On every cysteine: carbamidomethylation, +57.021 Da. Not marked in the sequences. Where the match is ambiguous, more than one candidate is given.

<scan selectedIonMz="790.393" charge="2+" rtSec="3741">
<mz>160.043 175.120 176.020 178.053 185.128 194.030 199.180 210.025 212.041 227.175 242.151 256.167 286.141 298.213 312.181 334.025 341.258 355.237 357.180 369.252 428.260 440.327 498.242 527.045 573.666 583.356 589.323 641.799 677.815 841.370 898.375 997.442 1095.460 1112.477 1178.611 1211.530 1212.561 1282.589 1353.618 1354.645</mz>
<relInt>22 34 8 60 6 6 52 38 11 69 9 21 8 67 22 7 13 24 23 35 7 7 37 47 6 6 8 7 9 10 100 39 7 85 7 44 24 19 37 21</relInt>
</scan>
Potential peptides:
1. ILAAVDVGNNDGEHR - 0.50
2. IIAAVDVGNNDGEHR - 0.50
These differ only by I and L, which have the same mass.
Observed mass: 1578.771 Da
Assignments, taking the likeliest candidate:
- y8, 898.38
- y10, 1112.48
- b2, 227.18
- b3, 298.21
- a2, 199.18
- y11, 1211.53
- y9, 997.44
- y4, 498.24
- y13, 1353.62
- b4, 369.25
- y1, 175.12
- int(LAAV), 355.24
- int(AAVD), 357.18
- y2, 312.18
- int(LAA), 256.17
- y12, 1282.59
- a4, 341.26
- y7, 841.37
- int(AAV), 242.15
- int(AVD), 286.14
- y10-NH3, 1095.46
- y12²⁺, 641.80
- b6, 583.36
- int(LA), 185.13

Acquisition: The sample was taken from Pseudomonas aeruginosa PAO1. Conditions of this sample: strain: PAO1; material: cell lysate; medium: iron-starvation medium. Protein digestion was performed with trypsin. Measurements were performed with Q Exactive as the instrument.